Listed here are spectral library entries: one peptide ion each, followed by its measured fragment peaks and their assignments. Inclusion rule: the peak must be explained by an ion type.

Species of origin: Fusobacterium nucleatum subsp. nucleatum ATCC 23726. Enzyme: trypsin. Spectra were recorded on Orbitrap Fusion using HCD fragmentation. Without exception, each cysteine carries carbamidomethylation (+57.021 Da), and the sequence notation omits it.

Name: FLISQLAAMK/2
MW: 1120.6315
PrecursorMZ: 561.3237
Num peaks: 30
120.081 999 immonium F
129.102 39 y1-H2O
130.086 23 y1-NH3
147.113 62 y1
173.129 16 IS-CO internal
185.129 25 LA internal
199.181 32 LI-CO internal
201.124 41 IS internal
216.098 87 SQ internal
227.176 14 LI internal
233.165 588 a2
242.150 11 QL internal
256.166 47 LAA internal
261.160 193 b2
278.154 74 y2
311.172 46 ISQ-H2O internal
329.182 103 ISQ internal
349.191 116 y3
384.225 10 QLAA internal
387.207 11 LAAM internal
400.220 82 SQLA internal
420.228 126 y4
442.267 24 LISQ internal
443.263 22 b4-H2O
533.312 79 y5
644.345 25 y6-NH3
661.372 35 y6
748.403 242 y7
861.487 173 y8
974.572 19 y9
Posterior probability: 99%

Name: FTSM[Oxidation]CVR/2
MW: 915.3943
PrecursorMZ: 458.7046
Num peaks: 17
120.081 999 immonium F
133.043 29 immonium C(cam)
158.093 17 y1-NH3
175.119 156 y1
221.129 260 a2
231.113 62 b2-H2O
249.124 35 b2
257.161 24 y2-NH3
274.188 49 y2
417.193 55 y3-NH3
434.219 175 y3
517.257 118 y4-CH4SO
581.255 64 y4
604.289 734 y5-CH4SO
668.287 164 y5
705.337 328 y6-CH4SO
769.335 75 y6
Posterior probability: 99%